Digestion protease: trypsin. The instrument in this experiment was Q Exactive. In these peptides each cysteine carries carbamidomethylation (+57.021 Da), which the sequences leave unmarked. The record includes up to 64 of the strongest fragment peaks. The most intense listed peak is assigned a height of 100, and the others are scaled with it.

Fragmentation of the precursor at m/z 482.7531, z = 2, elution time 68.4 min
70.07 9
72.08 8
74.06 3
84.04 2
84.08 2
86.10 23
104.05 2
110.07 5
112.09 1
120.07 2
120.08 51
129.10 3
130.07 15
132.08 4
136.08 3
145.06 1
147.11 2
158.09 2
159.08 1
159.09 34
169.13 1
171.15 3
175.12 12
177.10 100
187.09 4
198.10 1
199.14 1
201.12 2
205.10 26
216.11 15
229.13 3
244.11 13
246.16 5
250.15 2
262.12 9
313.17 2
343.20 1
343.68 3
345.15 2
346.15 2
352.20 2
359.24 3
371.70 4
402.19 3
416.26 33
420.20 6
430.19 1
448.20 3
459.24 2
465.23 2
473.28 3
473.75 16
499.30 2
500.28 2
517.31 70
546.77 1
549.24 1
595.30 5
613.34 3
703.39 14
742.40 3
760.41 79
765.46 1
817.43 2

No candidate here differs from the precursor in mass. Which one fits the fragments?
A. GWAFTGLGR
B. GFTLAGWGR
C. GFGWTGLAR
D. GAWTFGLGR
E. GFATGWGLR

It's C: GFGWTGLAR. Tally of matched b and y ions: 2 for A, 3 for B, 12 for C, 1 for D and 3 for E.

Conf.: confident, 99%
Marked peaks: a2 177.10, y7 760.41, y5 517.31, immonium F 120.08, immonium W 159.09, y4 416.26, b2 205.10, immonium L/I 86.10, precursor-H2O++ 473.75, y6 703.39, b3-H2O 244.11, y1 175.12, b3 262.12, a4 420.20, y2 246.16, b2-H2O 187.09, y7-H2O++ 371.70, y6-NH3++ 343.68, b4 448.20, y7-H2O 742.40, immonium T 74.06, y2-NH3 229.13, y3 359.24, y5-H2O++ 250.15, y1-NH3 158.09, y5-NH3 500.28, int GWT 345.15, y6++ 352.20, y5-H2O 499.30, y6-H2O++ 343.20, immonium R-NH3 112.09, int TG 159.08, b5 549.24, b4-H2O 430.19